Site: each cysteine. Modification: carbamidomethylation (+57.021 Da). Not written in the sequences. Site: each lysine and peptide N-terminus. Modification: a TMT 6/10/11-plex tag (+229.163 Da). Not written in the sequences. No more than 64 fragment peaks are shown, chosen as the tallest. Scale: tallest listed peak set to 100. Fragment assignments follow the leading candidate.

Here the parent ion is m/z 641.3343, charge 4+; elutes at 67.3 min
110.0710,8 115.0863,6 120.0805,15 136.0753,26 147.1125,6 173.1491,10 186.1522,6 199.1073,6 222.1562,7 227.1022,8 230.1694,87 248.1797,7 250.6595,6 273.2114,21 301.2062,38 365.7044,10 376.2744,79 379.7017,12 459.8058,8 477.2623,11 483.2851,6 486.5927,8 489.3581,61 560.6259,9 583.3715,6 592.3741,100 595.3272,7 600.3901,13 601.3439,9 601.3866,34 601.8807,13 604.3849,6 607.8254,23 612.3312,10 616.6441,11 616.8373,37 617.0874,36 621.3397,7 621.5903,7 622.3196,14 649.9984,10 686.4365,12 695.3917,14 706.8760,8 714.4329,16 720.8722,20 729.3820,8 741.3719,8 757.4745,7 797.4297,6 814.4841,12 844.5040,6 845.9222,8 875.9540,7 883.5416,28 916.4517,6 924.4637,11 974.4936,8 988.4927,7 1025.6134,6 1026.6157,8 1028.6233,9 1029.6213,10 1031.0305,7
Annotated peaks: 376.2744 y1+ +K, 489.3581 y2+ +L, 250.6595 b2++ +NR, 379.7017 b4++ +EE, 729.3820 b10++, 486.5927 b10+++, 600.3901 y3-NH3+, 686.4365 y4-H3PO4+, 757.4745 y5-H3PO4+, 844.5040 y6-H3PO4+, 924.4637 y6-H2O+, 695.3917 y10-H3PO4++, 797.4297 y12-H3PO4++, 483.2851 b2-NH3+, 612.3312 b3-NH3+, 741.3719 b4-NH3+, 607.8254 b8-NH3++, 720.8722 b10-NH3++, 845.9222 b12-NH3++, 988.4927 b15-H3PO4++, 616.8373 precursor-H3PO4++++, 120.0805 F immonium, 136.0753 Y immonium, 230.1694 intact tag, 617.0874 precursor-H3PO4++++ iso1
Suggested sequence: NREELGFRPEYSAS[+79.9663]QLK, probability 0.80; else NREELGFRPEYS[+79.9663]ASQLK, probability 0.15
Protein's organism: Homo sapiens

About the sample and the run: The sample is from Homo sapiens. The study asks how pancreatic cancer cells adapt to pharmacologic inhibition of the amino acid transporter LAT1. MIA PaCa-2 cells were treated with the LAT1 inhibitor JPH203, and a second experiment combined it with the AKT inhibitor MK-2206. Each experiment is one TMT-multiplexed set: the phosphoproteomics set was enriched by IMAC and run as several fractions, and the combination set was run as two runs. Digestion enzyme: trypsin. Analysis was carried out on Q Exactive.